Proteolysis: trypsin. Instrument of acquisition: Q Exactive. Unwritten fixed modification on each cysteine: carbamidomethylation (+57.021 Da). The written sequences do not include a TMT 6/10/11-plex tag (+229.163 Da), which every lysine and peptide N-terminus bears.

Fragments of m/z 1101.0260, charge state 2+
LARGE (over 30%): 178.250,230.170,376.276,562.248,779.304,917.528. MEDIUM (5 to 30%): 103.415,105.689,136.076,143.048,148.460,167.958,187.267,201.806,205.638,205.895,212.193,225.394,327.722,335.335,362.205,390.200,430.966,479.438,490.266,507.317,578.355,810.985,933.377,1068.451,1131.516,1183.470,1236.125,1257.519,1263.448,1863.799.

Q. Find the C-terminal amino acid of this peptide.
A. K, lysine.

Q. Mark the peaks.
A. intact tag at 230.170, b3 at 562.248, b5 at 779.304, y6 at 917.528, y1 at 376.276, a1 at 362.205, y3 at 578.355, b9 at 1183.470, y2 at 507.317, b7 at 933.377, immonium Y at 136.076, b1 at 390.200

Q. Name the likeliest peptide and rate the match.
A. CGN(+0.98)CGPGYSTPLEAMK
Probability: 98%

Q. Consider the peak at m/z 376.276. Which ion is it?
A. At m/z 376.276 the ion is y1, which denotes the last residue (K), charge 1+.

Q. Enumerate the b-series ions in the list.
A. b1, b3, b5, b7 and b9.

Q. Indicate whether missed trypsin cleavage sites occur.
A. It has none.

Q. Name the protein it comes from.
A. Methanethiol oxidase (SELENBP1, Q13228), residues 5 to 20.